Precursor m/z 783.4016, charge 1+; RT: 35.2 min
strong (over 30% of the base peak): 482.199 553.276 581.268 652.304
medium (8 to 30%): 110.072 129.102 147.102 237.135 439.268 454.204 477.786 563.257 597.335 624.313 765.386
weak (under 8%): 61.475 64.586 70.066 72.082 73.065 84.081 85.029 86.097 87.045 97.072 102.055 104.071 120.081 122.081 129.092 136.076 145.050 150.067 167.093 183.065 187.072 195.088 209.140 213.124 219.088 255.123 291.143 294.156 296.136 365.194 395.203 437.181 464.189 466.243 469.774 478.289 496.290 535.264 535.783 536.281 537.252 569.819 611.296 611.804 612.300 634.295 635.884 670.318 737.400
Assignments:
- y4, 439.27
- y5 +G, 496.29
- y6 +T, 597.34
- b2 +GE, 187.07
- b5 +TGH, 482.20
- b6 +V, 581.27
- b7 +A, 652.30
- b5-18, 464.19
- b6-18, 563.26
- b7-18, 634.30
- a5, 454.20
- a6, 553.28
- a7, 624.31
- precursor-18, 765.39
- GH-28 internal, 167.09
- GH internal, 195.09
- HV-28 internal, 209.14
- HV internal, 237.14
- GHV internal, 294.16
- TGH internal, 296.14
- GHVA internal, 365.19
- TGHV internal, 395.20
- Imm-V, 72.08
- Imm-L/I, 86.10
- Imm-E, 102.06
- Imm-H, 110.07
Best candidate: GETGHVAI
Certainty: confident
Chemical formula: C33H54N10O12
Bonds covered: 6 of 7
Protein match: CCHC-type zinc finger nucleic acid binding protein (CNBP, P62633)
Species: Homo sapiens
Neutral mass: 782.394 Da

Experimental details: In terms of species, the sample is from Homo sapiens. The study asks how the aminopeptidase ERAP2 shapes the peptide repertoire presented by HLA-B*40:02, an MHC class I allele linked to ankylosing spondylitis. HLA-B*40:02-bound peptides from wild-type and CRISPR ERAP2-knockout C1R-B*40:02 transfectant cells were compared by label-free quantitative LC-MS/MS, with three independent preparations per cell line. No digest: the peptides were measured without adding a protease. MS/MS on Q Exactive, fragmentation by HCD.